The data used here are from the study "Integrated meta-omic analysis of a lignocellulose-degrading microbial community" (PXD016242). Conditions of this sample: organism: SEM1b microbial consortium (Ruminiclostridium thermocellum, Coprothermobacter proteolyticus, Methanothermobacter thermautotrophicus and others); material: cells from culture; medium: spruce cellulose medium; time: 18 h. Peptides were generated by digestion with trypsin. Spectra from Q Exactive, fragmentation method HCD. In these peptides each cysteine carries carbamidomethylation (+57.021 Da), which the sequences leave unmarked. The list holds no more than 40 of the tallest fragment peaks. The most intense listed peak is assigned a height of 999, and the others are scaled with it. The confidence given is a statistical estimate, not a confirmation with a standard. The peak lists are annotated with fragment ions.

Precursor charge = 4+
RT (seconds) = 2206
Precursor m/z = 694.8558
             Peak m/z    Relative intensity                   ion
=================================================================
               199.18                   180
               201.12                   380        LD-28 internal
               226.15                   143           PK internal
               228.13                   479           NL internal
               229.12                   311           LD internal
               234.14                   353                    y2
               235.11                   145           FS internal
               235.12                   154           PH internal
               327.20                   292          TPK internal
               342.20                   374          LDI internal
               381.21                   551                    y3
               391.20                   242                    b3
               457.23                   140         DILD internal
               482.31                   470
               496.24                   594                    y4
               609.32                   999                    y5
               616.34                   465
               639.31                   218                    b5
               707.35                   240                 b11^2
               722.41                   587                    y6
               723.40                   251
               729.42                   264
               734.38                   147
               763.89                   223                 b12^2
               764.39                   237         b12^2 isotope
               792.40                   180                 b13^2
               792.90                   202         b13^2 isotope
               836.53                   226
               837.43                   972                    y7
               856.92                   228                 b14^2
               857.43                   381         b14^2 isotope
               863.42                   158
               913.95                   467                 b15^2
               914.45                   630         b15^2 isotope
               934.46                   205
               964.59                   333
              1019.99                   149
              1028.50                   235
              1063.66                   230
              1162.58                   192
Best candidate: KFDFTPKPHWEIGENLDILDFSK
Probability: 99%
Mods: none | Elemental formula: C131H190N30O37 | Calculated monoisotopic mass: 2775.3908 Da | Matched intensity: 74% | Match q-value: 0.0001 | Protein match: Serine--tRNA ligase (serS, A3DI04) | Protein positions: 131-153 | Observed mass: 2775.394 Da